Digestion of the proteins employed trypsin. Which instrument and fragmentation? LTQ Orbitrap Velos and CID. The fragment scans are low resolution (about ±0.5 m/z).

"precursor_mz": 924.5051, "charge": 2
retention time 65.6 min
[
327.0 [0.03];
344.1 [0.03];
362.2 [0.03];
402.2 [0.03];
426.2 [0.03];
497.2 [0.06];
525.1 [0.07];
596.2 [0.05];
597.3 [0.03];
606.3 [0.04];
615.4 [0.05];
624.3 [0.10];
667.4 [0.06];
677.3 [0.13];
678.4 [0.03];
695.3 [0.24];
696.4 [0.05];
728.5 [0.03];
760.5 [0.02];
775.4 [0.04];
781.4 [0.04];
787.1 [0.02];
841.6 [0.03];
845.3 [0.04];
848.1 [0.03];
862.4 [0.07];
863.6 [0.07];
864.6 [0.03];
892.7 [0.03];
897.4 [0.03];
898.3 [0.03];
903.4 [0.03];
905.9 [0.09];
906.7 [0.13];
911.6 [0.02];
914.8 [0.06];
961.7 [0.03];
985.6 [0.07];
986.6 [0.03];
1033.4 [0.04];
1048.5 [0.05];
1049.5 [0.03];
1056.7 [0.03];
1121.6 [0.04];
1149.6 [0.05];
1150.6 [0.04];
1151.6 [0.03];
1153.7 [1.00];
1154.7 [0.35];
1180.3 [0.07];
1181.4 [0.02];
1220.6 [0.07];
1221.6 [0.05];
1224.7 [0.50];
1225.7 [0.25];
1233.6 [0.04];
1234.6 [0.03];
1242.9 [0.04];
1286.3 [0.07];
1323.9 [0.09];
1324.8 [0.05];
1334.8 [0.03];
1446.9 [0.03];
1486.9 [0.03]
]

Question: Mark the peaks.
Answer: 1153.7 (y11) | 1224.7 (y12) | 1154.7 (y11 M+1) | 1225.7 (y12 M+1) | 695.3 (b6) | 677.3 (b6-H2O) | 624.3 (b5) | 1323.9 (y13) | 985.6 (y9) | 497.2 (a4) | 667.4 (a6) | 696.4 (b6 M+1) | 1324.8 (y13 M+1) | 615.4 (y5) | 606.3 (b5-H2O) | 1233.6 (b12) | 1446.9 (b14) | 728.5 (y6) | 1234.6 (b12 M+1) | 986.6 (y9 M+1) | 841.6 (y7) | 402.2 (y3) | 1486.9 (y14) | 1056.7 (y10) | 344.1 (b3-H2O) | 362.2 (b3) | 911.6 (y8-NH3)

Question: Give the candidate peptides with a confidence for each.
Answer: PTYYVAPAGSLINVLNR 0.99

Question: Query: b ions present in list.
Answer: b3, b5, b6, b12 and b14.

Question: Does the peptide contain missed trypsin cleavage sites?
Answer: No missed sites.

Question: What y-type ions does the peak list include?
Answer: y3, y5, y6, y7, y9, y10, y11, y12, y13 and y14.